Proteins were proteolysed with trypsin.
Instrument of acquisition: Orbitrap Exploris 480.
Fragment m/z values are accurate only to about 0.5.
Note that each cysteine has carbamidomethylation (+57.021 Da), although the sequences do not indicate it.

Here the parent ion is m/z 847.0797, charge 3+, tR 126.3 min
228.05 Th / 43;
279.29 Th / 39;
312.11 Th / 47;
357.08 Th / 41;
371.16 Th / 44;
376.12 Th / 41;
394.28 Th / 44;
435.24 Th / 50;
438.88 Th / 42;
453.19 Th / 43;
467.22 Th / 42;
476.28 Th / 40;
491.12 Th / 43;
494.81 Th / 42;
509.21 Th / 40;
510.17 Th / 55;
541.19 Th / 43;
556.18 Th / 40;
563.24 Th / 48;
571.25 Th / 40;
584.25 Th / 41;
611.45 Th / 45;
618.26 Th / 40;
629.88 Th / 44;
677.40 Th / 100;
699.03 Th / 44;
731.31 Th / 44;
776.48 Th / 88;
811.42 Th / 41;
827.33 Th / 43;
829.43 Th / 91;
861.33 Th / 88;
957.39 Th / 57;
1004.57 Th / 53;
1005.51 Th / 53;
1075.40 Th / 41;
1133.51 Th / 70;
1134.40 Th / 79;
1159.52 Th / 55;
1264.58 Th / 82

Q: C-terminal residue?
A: Lysine, K.

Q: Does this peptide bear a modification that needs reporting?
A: No modification to report.

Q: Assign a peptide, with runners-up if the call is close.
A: INEFNNEITTVMEDLVNSTDLK
Reliability: 99%
Alternative assignments: none in contention

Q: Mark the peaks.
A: 228.05 -> b2+, 357.08 -> b3+, 476.28 -> y4+, 563.24 -> y5+, 618.26 -> b5+, 677.40 -> y6+, 776.48 -> y7+, 861.33 -> b7+, 1004.57 -> y9+, 1075.40 -> b9+, 1133.51 -> y10+, 1159.52 -> b10-NH3+, 1264.58 -> y11+

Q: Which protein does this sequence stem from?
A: acetyl-CoA carboxytransferase (LOC101256513, A0A3Q7HZ02), residues 648 to 669.